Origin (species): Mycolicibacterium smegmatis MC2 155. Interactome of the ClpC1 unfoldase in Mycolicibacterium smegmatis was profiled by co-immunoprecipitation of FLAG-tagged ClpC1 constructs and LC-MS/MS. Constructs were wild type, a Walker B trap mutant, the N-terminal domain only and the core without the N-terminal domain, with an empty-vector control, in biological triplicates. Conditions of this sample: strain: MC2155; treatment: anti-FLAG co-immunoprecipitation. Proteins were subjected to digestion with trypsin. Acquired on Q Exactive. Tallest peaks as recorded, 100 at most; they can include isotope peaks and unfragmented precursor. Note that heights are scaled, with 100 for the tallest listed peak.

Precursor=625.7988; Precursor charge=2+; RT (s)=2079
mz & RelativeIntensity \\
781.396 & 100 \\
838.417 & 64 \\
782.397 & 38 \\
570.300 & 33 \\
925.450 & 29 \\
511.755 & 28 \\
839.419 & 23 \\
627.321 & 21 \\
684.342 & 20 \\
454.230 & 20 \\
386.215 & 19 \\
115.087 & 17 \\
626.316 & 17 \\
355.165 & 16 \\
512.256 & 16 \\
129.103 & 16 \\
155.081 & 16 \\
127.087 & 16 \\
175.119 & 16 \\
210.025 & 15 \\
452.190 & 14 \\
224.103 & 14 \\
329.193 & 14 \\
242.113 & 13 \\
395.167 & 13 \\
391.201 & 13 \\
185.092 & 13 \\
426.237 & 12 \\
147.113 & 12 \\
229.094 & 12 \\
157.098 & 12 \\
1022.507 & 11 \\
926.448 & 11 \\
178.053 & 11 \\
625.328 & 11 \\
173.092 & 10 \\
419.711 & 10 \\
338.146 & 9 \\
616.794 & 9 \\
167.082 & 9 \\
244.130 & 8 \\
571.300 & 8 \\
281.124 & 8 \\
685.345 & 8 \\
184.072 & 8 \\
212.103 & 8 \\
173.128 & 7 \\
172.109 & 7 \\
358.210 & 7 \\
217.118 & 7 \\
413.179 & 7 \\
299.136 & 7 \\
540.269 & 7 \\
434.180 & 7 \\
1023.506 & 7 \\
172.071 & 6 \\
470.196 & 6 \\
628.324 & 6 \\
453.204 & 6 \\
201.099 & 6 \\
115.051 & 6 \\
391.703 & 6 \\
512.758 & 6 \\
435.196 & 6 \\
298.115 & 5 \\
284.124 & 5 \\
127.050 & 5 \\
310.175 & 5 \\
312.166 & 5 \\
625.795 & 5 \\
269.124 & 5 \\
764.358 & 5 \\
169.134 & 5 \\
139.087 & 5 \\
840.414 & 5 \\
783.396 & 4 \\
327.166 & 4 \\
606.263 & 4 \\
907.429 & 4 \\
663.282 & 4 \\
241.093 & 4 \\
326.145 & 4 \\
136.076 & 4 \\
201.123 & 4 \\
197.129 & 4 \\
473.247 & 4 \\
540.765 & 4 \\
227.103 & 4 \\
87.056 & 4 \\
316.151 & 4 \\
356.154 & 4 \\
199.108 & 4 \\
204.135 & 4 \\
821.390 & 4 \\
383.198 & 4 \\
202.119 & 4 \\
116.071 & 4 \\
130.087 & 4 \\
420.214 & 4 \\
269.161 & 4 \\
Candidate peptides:
* GGGGPSGPGGPSGPGR	99%
Formula: C50H79N19O19
Calculated monoisotopic mass: 1249.5800 Da
Precursor mass error: +2.5 ppm
Backbone bonds with an ion: 12 of 15
Protein: Penicillin-binding protein 1A (ponA1, A0R7G2)
Protein positions: 47-62
Protein's organism: Mycolicibacterium smegmatis
Neutral mass: 1249.583 Da
Stretches of unproven order: P14-G15
Assigned peaks: 87.06 a2, 115.05 b2, 127.09 internal GP-CO, 155.08 internal GP, 157.10 internal PS-CO, 167.08 internal PS-H2O, 172.07 b3, 175.12 y1, 185.09 internal PS, 201.10 a4, 212.10 internal GGP, 224.10 internal GPS-H2O, 229.09 b4, 242.11 internal GPS, 269.12 internal GGGP, 299.14 internal GGPS, 312.17 y3-NH3, 326.15 b5, 329.19 y3, 386.22 y4, 391.20 y9(2+), 391.70 y9(2+) isotope, 395.17 b6-H2O, 413.18 b6, 419.71 y10(2+), 420.21 y10(2+) isotope, 452.19 b7-H2O, 470.20 b7, 473.25 y5, 511.76 y12(2+), 512.26 y12(2+) isotope, 512.76 y12(2+) 2nd isotope, 540.27 y13(2+), 570.30 y6, 571.30 y6 isotope, 606.26 b9-H2O, 616.79 p-H2O(2+), 625.80 p(2+), 663.28 b10-H2O, 684.34 y8, 685.35 y8 isotope, 781.40 y9, 782.40 y9 isotope, 783.40 y9 2nd isotope, 821.39 y10-NH3, 838.42 y10, 839.42 y10 isotope, 925.45 y11, 926.45 y11 isotope, 1022.51 y12, 1023.51 y12 isotope